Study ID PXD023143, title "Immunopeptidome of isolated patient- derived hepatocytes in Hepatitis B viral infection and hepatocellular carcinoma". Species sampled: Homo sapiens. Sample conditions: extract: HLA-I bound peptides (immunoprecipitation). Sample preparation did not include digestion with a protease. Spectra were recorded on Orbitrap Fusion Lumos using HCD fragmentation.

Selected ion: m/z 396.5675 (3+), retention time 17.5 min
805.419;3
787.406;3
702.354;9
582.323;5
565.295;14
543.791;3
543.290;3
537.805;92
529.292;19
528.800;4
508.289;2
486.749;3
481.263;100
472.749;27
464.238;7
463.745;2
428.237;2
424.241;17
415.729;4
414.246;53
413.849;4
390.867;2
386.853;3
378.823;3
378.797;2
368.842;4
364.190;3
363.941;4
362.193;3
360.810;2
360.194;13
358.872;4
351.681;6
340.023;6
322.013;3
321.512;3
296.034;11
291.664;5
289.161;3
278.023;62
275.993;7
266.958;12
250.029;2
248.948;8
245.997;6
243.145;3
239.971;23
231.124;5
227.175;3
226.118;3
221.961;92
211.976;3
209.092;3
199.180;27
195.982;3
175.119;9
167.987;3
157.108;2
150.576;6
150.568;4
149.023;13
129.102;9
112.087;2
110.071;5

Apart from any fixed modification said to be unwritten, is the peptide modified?
No, none.

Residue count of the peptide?
Residues: 9.

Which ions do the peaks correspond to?
y1 +R = 175.119 | y2 +N = 289.161 | y4 +HR = 582.323 | y4^2 = 291.664 | y5^2 +H = 360.194 | y6^2 +K = 424.241 | y7^2 +N = 481.263 | y8^2 +I = 537.805 | y8^3 = 358.872 | b2 +II = 227.175 | y1-18 = 157.108 | y3-17 = 428.237 | y4-17 = 565.295 | y5-17 = 702.354 | y5-17^2 = 351.681 | y6-17^2 = 415.729 | y7-17^2 = 472.749 | y8-17^2 = 529.292 | a2 = 199.180 | NK internal = 243.145 | imm H = 110.071 | imm R-17 = 112.087

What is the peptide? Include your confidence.
1. IINKHHRNR (very strong, 99%)